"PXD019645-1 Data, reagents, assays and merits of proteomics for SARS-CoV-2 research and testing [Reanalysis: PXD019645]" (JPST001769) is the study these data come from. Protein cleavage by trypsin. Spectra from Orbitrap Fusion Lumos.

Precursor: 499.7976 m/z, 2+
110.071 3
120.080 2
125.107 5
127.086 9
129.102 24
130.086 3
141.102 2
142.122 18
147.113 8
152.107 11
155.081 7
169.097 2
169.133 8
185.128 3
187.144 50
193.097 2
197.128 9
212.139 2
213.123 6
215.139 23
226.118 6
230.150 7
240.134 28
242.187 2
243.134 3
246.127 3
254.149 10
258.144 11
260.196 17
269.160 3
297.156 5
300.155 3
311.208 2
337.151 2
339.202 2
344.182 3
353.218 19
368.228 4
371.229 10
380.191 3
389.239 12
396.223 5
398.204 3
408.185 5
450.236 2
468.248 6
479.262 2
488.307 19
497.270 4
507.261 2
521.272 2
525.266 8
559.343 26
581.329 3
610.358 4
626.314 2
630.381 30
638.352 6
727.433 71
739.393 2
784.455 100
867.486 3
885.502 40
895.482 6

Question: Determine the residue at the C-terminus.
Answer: Lysine (K).

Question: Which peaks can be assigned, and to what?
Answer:
- y1 +K, 147.113
- y2 +L, 260.196
- y3 +E, 389.239
- y4 +V, 488.307
- y5 +A, 559.343
- y6 +A, 630.381
- y7 +P, 727.433
- y8 +G, 784.455
- y9 +T, 885.502
- b2 +LT, 215.139
- b7, 610.358
- b8 +E, 739.393
- y1-H2O, 129.102
- y1-NH3, 130.086
- y2-H2O, 242.187
- y3-H2O, 371.229
- y9-H2O, 867.486
- b2-H2O, 197.128
- b3-H2O, 254.149
- a2, 187.144
- internal-GP-CO, 127.086
- internal-PA-CO, 141.102
- internal-GP, 155.081
- internal-PA, 169.097
- internal-GPA, 226.118
- internal-PAA, 240.134
- internal-EL, 243.134
- internal-GPAA, 297.156
- internal-AVE, 300.155
- internal-PAAV, 339.202
- internal-PAAVE, 468.248
- internal-PAAVEL, 581.329

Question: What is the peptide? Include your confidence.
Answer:
  LTGPAAVELK: 0.99

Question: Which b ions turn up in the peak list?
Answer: b2, b7 and b8.

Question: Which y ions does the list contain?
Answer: y1, y2, y3, y4, y5, y6, y7, y8 and y9.

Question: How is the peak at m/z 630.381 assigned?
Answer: The peak at m/z 630.381 comes from y6, that is, the last 6 residues (AAVELK), charge 1+.

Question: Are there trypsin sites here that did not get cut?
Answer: None present.